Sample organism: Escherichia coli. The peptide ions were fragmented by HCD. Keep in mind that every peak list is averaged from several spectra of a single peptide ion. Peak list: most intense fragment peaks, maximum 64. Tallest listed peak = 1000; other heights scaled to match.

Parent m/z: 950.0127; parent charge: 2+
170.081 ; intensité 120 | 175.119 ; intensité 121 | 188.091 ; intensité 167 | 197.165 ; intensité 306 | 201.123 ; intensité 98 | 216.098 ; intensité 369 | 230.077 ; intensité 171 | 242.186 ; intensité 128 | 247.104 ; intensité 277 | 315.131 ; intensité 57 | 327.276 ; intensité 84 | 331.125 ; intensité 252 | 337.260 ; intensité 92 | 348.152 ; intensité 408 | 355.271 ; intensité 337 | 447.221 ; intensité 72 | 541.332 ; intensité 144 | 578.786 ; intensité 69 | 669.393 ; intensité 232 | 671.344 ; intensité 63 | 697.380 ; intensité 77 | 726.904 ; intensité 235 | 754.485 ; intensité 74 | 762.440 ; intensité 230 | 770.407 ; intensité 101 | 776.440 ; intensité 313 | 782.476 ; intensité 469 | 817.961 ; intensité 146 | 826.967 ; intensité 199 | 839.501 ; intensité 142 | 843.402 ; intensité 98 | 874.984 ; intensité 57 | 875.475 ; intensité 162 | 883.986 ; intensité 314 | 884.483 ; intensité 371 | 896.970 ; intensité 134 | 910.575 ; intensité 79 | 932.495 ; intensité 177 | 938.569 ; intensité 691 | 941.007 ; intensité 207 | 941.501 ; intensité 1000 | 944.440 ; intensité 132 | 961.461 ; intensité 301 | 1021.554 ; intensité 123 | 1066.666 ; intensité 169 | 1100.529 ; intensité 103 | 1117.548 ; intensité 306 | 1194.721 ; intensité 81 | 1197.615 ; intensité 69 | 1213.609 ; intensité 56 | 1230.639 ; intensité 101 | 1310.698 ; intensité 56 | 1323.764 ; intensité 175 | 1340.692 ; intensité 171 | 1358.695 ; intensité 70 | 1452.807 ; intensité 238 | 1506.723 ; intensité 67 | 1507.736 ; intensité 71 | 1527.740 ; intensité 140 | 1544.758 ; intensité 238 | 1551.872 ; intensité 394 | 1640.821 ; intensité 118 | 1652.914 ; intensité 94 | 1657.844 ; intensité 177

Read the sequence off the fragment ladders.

The uncharged mass of the precursor at m/z 950.0127 (2+) is 1898.011 Da.

The y series goes from the C-terminus, and its starting value is water plus a proton (19.018):
y2 247.104: +228.086 = a gap that may be M + P, or N + N (this step gives no order)
y3 348.152: +101.048 = T
y4 447.221: +99.069 = V
y(n) 961.461: +514.240 = a gap that this step does not resolve
y(n) 1117.548: +156.087 = a gap that may be R, or G + V (this step gives no order)
y(n) 1230.639: +113.091 = L/I
y(n) 1358.695: +128.056 = Q
y(n) 1544.758: +186.063 = a gap that may be W, or A + D, or E + G (this step gives no order)
y(n) 1657.844: +113.086 = L/I
From the last y ion up to MH+: 241.17 = a gap that may be K + L/I (this step gives no order)

Starting from a proton (1.007), the b series reads from the N-terminus:
b2 242.186: +241.179 = a gap that may be K + L/I (this step gives no order)
b3 355.271: +113.085 = L/I
b(n) 541.332: +186.061 = a gap that may be W, or A + D, or E + G (this step gives no order)
b(n) 669.393: +128.061 = Q
b(n) 782.476: +113.083 = L/I
b(n) 839.501: +57.025 = G
b(n) 938.569: +99.068 = V
b(n) 1066.666: +128.097 = K
b(n) 1194.721: +128.055 = Q
b(n) 1323.764: +129.043 = E
b(n) 1452.807: +129.043 = E
b(n) 1551.872: +99.065 = V
b(n) 1652.914: +101.042 = T
(MH+ - H2O) less the final b ion: 228.09 = a gap that may be D + L/I, or E + V, or M + P, or N + N (this step gives no order)

These singly charged ions give only part of the sequence: <241.179>L<186.061>QLGVKQEEVT<228.086>. L is written for L/I.

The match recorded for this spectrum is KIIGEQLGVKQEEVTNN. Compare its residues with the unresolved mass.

241.179: KI, 241.179 by calculation
186.061: GE, 186.064 by calculation
228.086: NN, 228.086 by calculation
Total: 1898.011 Da calculated, 1898.011 Da from the precursor.

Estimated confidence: 99%
Fragment matches: 201.123 is VT internal, 216.098 is TN internal, 230.077 is y2-NH3+, 242.186 is b2+, 247.104 is y2+, 315.131 is GEQ internal, 327.276 is a3+, 331.125 is y3-NH3+, 337.260 is b3-H2O+, 348.152 is y3+, 355.271 is b3+, 447.221 is y4+, 541.332 is b5+, 669.393 is b6+, 671.344 is y12-NH3++, 726.904 is b13++, 754.485 is a7+, 776.440 is b14++, 782.476 is b7+, 817.961 is b15-H2O++, 826.967 is b15++, 839.501 is b8+, 874.984 is b16-H2O++, 875.475 is b16-NH3++, 883.986 is b16++, 884.483 is b16++ iso1, 910.575 is a9+, 938.569 is b9+, 941.007 is precursor-H2O++, 941.501 is precursor-NH3++, 944.440 is y8-NH3+, 961.461 is y8+, 1066.666 is b10+, 1100.529 is y10-NH3+, 1117.548 is y10+, 1194.721 is b11+, 1213.609 is y11-NH3+, 1230.639 is y11+, 1323.764 is b12+, 1340.692 is y12-H2O+, 1358.695 is y12+, 1452.807 is b13+, 1527.740 is y14-NH3+, 1544.758 is y14+, 1551.872 is b14+, 1640.821 is y15-NH3+, 1652.914 is b15+, 1657.844 is y15+